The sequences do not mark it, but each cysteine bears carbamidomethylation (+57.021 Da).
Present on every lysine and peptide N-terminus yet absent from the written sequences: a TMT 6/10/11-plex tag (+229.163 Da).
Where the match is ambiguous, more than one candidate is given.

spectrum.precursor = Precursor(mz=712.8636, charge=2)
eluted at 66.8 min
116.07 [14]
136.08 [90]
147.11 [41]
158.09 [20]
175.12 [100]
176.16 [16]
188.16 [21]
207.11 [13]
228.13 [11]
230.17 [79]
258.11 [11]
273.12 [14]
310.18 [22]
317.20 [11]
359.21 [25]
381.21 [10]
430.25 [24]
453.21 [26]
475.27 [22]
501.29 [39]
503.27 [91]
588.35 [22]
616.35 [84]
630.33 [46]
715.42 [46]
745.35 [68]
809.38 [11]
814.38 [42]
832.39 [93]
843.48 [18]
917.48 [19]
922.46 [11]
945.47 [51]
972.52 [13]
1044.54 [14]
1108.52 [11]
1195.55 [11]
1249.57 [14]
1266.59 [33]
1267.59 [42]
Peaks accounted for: 136.08: Imm-Y, 158.09: y1-NH3, 175.12: y1, 228.13: internal VQ, 230.17: tag ion, 258.11: internal QE, 273.12: y2-NH3, 317.20: b1, 453.21: y3, 475.27: a3, 503.27: b3, 588.35: a4, 616.35: b4, 715.42: b5, 809.38: y6, 843.48: b6, 922.46: y7, 972.52: b7, 1108.52: y9
Ranked matches:
1) SGEIVQEYDR [0.99]
Mods: only the fixed ones
Elemental formula: C58[13C]4H98N15[15N]O22
Theoretical neutral mass: 1423.7146 Da
Precursor mass error: -1.4 ppm
Intensity explained: 51%
Backbone bonds with an ion: 7 of 9
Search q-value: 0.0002
Protein match: Pre-mRNA-processing factor 17 (CDC40, O60508)
Neutral mass: 1423.713 Da
Residues the ladder does not order: G2-E3, Y8-D9

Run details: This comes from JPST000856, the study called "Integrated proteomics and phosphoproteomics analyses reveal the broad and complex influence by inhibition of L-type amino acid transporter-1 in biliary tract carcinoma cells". In terms of species, the sample is from Homo sapiens. Sample details: strain: KKU-100; material: biliary tract cancer cells; extract: whole proteome. Protease: trypsin. The spectra were recorded on Q Exactive.